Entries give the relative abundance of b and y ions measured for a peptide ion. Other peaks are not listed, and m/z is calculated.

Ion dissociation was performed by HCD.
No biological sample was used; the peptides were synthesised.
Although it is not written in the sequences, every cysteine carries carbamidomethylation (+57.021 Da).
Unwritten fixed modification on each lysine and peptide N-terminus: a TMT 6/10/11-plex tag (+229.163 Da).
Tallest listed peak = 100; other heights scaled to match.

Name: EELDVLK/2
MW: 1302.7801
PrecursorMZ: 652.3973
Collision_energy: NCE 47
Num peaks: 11
359.213 37 b(1)
376.276 40 y(1)
488.255 43 b(2)
489.360 21 y(2)
588.428 17 y(3)
601.339 13 b(3)
703.455 6 y(4)
716.366 100 b(4)
815.435 15 b(5)
928.519 4 b(6)
945.582 3 y(6)

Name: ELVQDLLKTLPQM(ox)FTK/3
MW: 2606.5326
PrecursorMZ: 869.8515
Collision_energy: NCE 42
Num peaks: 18
359.213 100 b(1)
376.276 64 y(1)
472.297 77 b(2)
477.323 35 y(2)
498.773 3 y(6)^2
571.365 52 b(3)
624.392 35 y(3)
699.442 78 b(8)^2
749.966 47 b(9)^2
771.427 4 y(4)
806.508 28 b(10)^2
814.451 80 b(5)
855.034 2 b(11)^2
919.064 3 b(12)^2
927.535 31 b(6)
996.539 5 y(6)
1040.619 21 b(7)
1397.877 3 b(8)

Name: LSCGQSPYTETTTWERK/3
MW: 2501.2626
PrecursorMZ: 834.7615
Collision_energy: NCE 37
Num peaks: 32
266.692 23 y(2)^2
331.213 4 y(3)^2
343.254 81 b(1)
376.276 74 y(1)
424.253 6 y(4)^2
430.286 47 b(2)
474.777 3 y(5)^2
532.377 28 y(2)
575.825 16 y(7)^2
590.317 50 b(3)
640.346 4 y(8)^2
647.338 49 b(4)
661.419 8 y(3)
690.870 7 y(9)^2
775.397 93 b(5)
820.928 21 y(11)^2
847.499 12 y(4)
862.429 100 b(6)
864.444 18 y(12)^2
948.546 12 y(5)
956.984 8 y(14)^2
1049.594 14 y(6)
1080.515 6 y(16)^2
1122.545 15 b(8)
1150.642 25 y(7)
1223.593 10 b(9)
1279.684 19 y(8)
1352.635 10 b(10)
1380.732 21 y(9)
1543.795 9 y(10)
1640.848 33 y(11)
1727.880 12 y(12)